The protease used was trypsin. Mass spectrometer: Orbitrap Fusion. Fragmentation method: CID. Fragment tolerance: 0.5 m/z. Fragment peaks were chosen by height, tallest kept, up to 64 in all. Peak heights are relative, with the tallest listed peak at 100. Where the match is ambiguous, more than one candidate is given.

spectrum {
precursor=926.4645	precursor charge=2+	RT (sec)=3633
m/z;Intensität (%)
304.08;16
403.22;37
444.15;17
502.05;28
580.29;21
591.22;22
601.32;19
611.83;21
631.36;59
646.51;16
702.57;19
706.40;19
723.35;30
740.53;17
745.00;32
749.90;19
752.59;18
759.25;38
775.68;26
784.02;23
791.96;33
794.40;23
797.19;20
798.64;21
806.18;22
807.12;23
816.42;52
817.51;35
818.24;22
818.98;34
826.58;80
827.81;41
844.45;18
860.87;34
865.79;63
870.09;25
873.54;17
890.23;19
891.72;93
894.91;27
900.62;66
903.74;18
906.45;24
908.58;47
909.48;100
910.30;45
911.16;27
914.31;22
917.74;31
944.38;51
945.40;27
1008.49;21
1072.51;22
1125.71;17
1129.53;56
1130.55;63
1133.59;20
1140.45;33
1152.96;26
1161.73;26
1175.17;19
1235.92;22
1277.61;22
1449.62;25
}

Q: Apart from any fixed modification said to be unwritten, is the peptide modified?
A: Nope.

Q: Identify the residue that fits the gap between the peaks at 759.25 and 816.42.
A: Between the peaks lies a gap of 57.17, matching glycine (G), for which the residue mass is 57.02.

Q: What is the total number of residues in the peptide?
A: The peptide is 18 residues long.

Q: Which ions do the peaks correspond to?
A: 304.08 = y2, 403.22 = y3, 631.36 = y5, 759.25 = y7, 816.42 = y8, 944.38 = y9, 1072.51 = y10, 1129.53 = y11, 826.58 = y16++, 723.35 = b7, 1449.62 = b15, 444.15 = b5-H2O, 706.40 = b7-NH3, 1008.49 = a10, 917.74 = precursor-H2O++, 817.51 = y8 M+1, 945.40 = y9 M+1

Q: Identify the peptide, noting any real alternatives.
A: {"SLGGFNFGQQGGAEVVER": "99%"}

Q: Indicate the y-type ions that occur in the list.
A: y2, y3, y5, y7, y8, y9, y10, y11 and y16.